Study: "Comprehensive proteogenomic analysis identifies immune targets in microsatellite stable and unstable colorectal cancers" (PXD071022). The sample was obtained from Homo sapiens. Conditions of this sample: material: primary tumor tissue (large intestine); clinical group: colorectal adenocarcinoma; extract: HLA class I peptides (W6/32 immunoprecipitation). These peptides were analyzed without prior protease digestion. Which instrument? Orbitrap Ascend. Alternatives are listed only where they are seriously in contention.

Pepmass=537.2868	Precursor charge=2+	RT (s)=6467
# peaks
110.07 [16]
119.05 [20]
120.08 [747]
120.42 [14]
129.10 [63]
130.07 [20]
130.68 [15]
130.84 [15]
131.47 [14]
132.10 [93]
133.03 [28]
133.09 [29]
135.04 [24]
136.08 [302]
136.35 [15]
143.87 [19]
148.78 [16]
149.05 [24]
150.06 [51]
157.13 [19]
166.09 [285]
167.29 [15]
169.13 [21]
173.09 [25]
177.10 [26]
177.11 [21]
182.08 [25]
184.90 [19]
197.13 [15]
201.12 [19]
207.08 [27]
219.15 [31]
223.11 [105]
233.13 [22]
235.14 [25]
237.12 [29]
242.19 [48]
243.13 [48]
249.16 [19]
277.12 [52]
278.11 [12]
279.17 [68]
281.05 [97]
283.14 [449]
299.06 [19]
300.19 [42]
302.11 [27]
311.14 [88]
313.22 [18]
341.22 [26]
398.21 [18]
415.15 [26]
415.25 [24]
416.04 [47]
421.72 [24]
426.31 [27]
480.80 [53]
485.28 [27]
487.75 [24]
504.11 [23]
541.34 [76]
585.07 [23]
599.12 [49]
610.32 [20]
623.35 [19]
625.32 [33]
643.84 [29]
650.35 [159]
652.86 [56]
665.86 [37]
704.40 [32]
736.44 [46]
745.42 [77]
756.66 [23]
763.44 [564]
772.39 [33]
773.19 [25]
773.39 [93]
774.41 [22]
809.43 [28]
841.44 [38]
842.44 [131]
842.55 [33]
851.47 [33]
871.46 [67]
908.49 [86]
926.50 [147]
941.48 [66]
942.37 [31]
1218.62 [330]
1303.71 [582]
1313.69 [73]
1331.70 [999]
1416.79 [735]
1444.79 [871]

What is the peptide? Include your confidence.
* FYLKALDGF (confidence 99%)

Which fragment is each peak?
| m/z | ion |
|---|---|
| 120.08 | imm(F) |
| 136.08 | imm(Y) |
| 166.09 | y(1) |
| 223.11 | y(2) |
| 283.14 | a(2) |
| 311.14 | b(2) |
| 313.22 | internal-LKA |
| 426.31 | internal-LKAL |
| 623.35 | b(5) |
| 650.35 | y(6) |
| 736.44 | b(6) |
| 745.42 | y(7)-18 |
| 763.44 | y(7) |
| 851.47 | b(7) |
| 908.49 | b(8) |
| 926.50 | y(8) |

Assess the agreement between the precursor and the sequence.
Taking 537.2869 as the calculated m/z, the error equals -0.3 ppm.

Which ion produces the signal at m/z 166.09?
m/z 166.09 corresponds to y(1), i.e. the last residue (F), charge 1+.